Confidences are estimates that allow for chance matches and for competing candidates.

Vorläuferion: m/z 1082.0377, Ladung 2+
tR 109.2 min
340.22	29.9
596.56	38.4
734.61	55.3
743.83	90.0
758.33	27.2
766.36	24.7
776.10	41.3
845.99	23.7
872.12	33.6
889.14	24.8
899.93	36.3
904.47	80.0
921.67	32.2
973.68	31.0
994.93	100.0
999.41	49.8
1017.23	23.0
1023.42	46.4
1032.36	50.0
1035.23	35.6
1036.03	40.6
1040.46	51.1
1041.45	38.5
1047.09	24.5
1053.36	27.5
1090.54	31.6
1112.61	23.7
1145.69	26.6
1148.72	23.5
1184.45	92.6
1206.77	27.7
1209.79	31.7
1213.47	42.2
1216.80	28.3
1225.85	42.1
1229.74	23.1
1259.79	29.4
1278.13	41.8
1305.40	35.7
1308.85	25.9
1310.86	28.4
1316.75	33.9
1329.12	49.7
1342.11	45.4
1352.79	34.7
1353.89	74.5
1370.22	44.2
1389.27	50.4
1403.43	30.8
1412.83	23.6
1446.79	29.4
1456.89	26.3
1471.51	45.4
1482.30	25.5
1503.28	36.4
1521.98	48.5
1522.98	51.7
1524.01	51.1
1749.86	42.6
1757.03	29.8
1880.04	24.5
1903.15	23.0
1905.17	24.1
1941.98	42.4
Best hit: LK[Carbamyl]ENLGIFDWGLTDDDLR
ID confidence: 65%
Lower-ranked matches: [Carbamyl]-LKENLGIFDWGLTDDDLR 20%
These differ only in where the modification sits.
Marked peaks (top candidate):
* 904.47 = y8
* 734.61 = y6
* 1522.98 = y13
* 1524.01 = y13 isotope
* 1749.86 = y15
* 1352.79 = y11
* 1316.75 = b11
* 1090.54 = y9
* 1259.79 = b10
* 766.36 = b13 2+
* 1412.83 = b12-NH3

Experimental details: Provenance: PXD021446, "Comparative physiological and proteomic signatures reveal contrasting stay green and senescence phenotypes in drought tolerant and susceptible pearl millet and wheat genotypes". The study's record names Triticum aestivum and [Pennisetum] glaucum subsp. monodii. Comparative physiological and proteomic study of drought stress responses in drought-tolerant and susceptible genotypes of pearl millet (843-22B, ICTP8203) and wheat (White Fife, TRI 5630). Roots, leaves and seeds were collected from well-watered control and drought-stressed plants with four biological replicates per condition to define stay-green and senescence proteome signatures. Experimental condition: extract: total protein, SDS-PAGE pre-fractionated, in-gel tryptic digest. Enzyme used for proteolysis: trypsin. These are CID spectra acquired on LTQ Orbitrap Elite. Fragment masses are of low resolution, good to about 0.5 m/z.